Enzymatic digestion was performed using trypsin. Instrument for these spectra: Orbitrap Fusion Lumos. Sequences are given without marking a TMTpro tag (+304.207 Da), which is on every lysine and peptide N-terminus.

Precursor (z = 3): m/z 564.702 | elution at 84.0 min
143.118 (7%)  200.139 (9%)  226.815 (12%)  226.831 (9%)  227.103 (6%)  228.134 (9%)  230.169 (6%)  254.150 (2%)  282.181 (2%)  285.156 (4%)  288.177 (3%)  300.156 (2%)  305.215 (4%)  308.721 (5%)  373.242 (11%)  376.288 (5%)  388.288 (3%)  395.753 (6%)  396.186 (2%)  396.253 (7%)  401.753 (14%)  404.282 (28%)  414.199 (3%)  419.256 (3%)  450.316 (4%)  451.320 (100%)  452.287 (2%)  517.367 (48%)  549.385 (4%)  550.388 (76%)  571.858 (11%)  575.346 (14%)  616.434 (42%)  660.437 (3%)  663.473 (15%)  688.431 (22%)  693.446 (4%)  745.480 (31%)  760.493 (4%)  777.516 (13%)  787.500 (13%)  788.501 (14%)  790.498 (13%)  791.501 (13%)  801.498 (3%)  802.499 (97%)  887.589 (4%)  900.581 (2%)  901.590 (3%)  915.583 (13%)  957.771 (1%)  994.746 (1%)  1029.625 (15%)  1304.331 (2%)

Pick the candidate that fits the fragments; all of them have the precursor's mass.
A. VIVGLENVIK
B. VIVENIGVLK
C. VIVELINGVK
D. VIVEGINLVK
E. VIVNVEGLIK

Candidate D: VIVEGINLVK. Per candidate, the matched b and y ions number 8 for A, 7 for B, 6 for C, 11 for D and 4 for E.

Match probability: 99%
Peak assignments:
int(IN-CO): 200.139
int(IN): 228.134
int(GIN): 285.156
int(EGI): 300.156
whole tag: 305.215
a1: 376.288
b1: 404.282
int(EGIN): 414.199
y1: 451.320
b2: 517.367
y2: 550.388
b3: 616.434
y3: 663.473
b4: 745.480
y4-NH3: 760.493
y4: 777.516
b5: 802.499
a6: 887.589
b6: 915.583
b7: 1029.625